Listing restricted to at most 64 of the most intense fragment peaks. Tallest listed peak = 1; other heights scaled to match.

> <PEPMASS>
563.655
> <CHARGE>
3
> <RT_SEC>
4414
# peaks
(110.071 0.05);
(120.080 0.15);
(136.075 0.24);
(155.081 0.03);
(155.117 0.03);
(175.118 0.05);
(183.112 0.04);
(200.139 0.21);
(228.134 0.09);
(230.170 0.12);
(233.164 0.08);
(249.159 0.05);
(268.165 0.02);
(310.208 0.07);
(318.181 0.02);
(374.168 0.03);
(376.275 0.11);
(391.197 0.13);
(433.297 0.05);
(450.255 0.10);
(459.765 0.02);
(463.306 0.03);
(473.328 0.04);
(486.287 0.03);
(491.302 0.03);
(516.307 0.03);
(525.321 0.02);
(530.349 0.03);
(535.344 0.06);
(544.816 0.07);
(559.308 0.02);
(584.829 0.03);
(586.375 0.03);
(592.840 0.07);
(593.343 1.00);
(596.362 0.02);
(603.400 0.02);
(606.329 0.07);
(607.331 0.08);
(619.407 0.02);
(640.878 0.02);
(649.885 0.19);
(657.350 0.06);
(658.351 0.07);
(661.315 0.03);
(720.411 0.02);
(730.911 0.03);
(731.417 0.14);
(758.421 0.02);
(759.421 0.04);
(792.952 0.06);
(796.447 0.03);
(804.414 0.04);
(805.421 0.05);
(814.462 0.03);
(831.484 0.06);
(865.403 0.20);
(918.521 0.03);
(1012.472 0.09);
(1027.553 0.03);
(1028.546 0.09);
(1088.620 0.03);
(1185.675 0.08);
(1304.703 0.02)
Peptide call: NLYLPGLSPDK[+229.1629]SR 99%
Modified residues: a TMT 6/10/11-plex tag on K11
Formula: C73[13C]4H126N19[15N]O22
Monoisotopic mass: 1687.9460 Da
Matched intensity: 58%
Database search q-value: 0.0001
Precursor neutral mass: 1687.943 Da
Order not shown by the fragments: N1-L2, P9-D10, K11-S12
Labelled peaks: 136.075 Imm-Y, 155.081 PG internal, 175.118 y1, 200.139 a2, 228.134 b2, 230.170 intact tag, 268.165 LPG internal, 310.208 y3^2, 374.168 b3-NH3, 391.197 b3, 459.765 y6^2, 516.307 y7^2, 544.816 y8^2, 584.829 y9-NH3^2, 593.343 y9^2, 619.407 y3, 640.878 y10-H2O^2, 649.885 y10^2, 658.351 b6, 731.417 y11^2, 814.462 y5-NH3, 831.484 y5, 918.521 y6, 1088.620 y8, 1185.675 y9

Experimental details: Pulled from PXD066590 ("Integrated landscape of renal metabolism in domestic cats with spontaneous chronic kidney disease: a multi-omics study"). The sample analysed here came from Felis catus. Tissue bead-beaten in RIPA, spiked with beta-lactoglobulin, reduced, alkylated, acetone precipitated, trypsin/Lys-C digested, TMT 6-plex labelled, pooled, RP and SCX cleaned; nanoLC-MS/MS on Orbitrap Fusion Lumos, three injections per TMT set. Sample conditions: material: kidney medulla. The proteins were cleaved with trypsin. The data come from Orbitrap Fusion Lumos.